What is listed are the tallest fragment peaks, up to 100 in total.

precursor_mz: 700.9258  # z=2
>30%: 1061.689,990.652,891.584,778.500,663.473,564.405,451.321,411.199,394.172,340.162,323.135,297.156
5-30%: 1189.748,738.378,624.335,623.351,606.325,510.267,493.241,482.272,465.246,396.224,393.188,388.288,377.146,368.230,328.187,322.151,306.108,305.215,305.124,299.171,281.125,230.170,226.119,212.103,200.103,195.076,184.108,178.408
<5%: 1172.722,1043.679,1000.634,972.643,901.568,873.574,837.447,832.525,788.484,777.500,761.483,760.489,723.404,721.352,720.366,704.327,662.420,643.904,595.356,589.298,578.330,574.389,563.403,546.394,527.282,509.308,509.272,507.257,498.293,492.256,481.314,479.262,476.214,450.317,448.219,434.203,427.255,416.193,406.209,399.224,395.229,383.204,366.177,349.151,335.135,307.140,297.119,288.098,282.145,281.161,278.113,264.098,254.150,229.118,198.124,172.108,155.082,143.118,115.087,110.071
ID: NPQAVLDVLK[TMTpro]
Match confidence: 0.99
PTMs: a TMTpro tag on K10
Elemental formula: C57[13C]7H110N14[15N]2O18
Precursor error: +0.8 ppm
Matched intensity: 85%
Bond coverage: 9 of 9
Precursor neutral mass: 1399.837 Da
Marked peaks: 451.321 = y1+, 564.405 = y2+, 663.473 = y3+, 778.500 = y4+, 891.584 = y5+, 990.652 = y6+, 1061.689 = y7+, 1189.748 = y8+, 643.904 = y9++, 212.103 = b2+, 340.162 = b3+, 411.199 = b4+, 510.267 = b5+, 623.351 = b6+, 738.378 = b7+, 837.447 = b8+, 546.394 = y2-H2O+, 760.489 = y4-H2O+, 873.574 = y5-H2O+, 972.643 = y6-H2O+, 1043.679 = y7-H2O+, 1172.722 = y8-NH3+, 195.076 = b2-NH3+, 322.151 = b3-H2O+, 323.135 = b3-NH3+, 393.188 = b4-H2O+, 394.172 = b4-NH3+, 492.256 = b5-H2O+, 493.241 = b5-NH3+, 606.325 = b6-NH3+, 720.366 = b7-H2O+, 721.352 = b7-NH3+, 184.108 = a2+, 383.204 = a4+, 482.272 = a5+, 595.356 = a6+, 172.108 = int(QA-CO), 198.124 = int(PQ-CO), 200.103 = int(QA), 226.119 = int(PQ), 229.118 = int(LD), 297.156 = int(PQA), 299.171 = int(QAV), 328.187 = int(VLD), 396.224 = int(PQAV), 399.224 = int(AVLD), 427.255 = int(VLDV), 509.308 = int(PQAVL), 624.335 = int(PQAVLD), 305.215 = tag ion

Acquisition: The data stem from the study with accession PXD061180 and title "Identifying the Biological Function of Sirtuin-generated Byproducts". Sample from Homo sapiens. Sample conditions: strain: HCT116; material: cell lysate; extract: soluble fraction after 48-58 °C heat gradient; multiplexed treatments: water control, O-acetyl-ADP-ribose, ADP-ribose, nicotinamide, NAD, AMP (1 mM each). The peptides come from proteins digested with trypsin. Mass spectrometer: Orbitrap Fusion Lumos. Fragmentation method: HCD.